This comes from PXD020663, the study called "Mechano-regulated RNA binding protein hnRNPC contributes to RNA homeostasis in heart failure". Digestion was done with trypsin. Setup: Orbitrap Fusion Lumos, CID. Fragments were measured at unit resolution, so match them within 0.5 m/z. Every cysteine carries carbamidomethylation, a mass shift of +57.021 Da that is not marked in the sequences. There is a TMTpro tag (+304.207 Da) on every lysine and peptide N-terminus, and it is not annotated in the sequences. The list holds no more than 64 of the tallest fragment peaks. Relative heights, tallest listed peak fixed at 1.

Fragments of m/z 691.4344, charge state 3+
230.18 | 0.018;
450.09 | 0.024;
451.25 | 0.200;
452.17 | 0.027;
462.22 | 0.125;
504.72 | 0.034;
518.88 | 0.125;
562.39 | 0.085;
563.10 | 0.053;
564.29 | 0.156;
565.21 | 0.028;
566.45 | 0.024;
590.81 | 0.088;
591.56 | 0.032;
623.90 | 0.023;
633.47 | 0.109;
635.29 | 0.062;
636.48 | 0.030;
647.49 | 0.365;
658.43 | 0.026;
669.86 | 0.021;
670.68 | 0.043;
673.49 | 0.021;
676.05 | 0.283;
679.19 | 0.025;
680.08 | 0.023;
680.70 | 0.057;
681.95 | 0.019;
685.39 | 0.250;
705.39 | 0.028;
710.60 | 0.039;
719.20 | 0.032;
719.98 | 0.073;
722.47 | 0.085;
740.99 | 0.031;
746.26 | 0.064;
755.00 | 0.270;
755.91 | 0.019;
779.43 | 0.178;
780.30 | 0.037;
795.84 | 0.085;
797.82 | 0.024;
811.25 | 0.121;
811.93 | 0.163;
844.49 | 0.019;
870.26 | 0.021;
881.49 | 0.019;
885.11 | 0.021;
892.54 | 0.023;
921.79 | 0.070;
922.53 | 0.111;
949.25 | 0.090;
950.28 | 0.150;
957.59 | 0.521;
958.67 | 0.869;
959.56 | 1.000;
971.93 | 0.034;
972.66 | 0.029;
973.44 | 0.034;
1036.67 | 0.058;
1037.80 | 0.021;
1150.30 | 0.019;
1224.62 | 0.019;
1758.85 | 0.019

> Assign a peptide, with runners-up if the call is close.
GKELSGLGSALK
Reliability: confident

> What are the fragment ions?
451.25 -> y1, 564.29 -> y2, 635.29 -> y3, 722.47 -> y4, 779.43 -> y5, 892.54 -> y6, 949.25 -> y7, 462.22 -> b3++, 562.39 -> b5++, 590.81 -> b6++, 647.49 -> b7++, 676.05 -> b8++, 755.00 -> b10++, 811.93 -> b11++, 705.39 -> y4-NH3, 710.60 -> b9-H2O++, 518.88 -> y8++ or b4++, 685.39 -> parent-H2O+++, 452.17 -> y1 isotope, 565.21 -> y2 isotope, 636.48 -> y3 isotope, 780.30 -> y5 isotope

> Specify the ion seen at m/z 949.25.
At m/z 949.25 the ion is y7, which denotes the last 7 residues (GLGSALK), charge 1+.